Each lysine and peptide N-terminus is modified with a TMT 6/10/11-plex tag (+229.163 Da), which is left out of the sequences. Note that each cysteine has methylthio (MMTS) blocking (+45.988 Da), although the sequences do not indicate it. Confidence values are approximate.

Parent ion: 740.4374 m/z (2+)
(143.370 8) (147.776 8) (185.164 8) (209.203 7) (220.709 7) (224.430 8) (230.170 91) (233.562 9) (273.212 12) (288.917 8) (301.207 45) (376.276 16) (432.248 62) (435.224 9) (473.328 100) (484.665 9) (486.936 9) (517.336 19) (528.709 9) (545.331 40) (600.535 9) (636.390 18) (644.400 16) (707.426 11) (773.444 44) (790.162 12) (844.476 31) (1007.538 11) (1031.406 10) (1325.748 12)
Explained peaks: 376.276 -> y1 | 473.328 -> y2 | 636.390 -> y3 | 707.426 -> y4 | 301.207 -> b1 | 432.248 -> b2 | 545.331 -> b3 | 644.400 -> b4 | 773.444 -> b5 | 844.476 -> b6 | 1007.538 -> b7 | 273.212 -> a1 | 517.336 -> a3 | 230.170 -> tag ion
Suggested sequence: AMIVEAYPK (very high, 99%)
Modified residues: only the fixed ones
Precursor mass error: +2.0 ppm
Bond coverage: 8 of 8
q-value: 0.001
Measured neutral mass: 1478.860 Da
Termini: one end was not made by the enzyme
Stretches of unproven order: none

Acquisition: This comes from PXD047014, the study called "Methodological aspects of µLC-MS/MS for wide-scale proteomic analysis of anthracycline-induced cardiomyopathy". The specimen is from Oryctolagus cuniculus. The study tests whether microflow LC-MS/MS can replace nanoflow LC-MS/MS for deep TMT-based proteomics, applied to rabbit left ventricular myocardium from severe daunorubicin-induced cardiomyopathy. Three daunorubicin-treated and three saline control rabbits were TMT-labelled, pooled, and analysed after 1D or 2D (high-pH fractionation) separation. Sample details: strain: New Zealand White; material: left ventricular myocardium; tmt channels: daunorubicin-treated and saline control, 3 animals each. For digestion, trypsin was used. Acquisition: HCD on Q Exactive.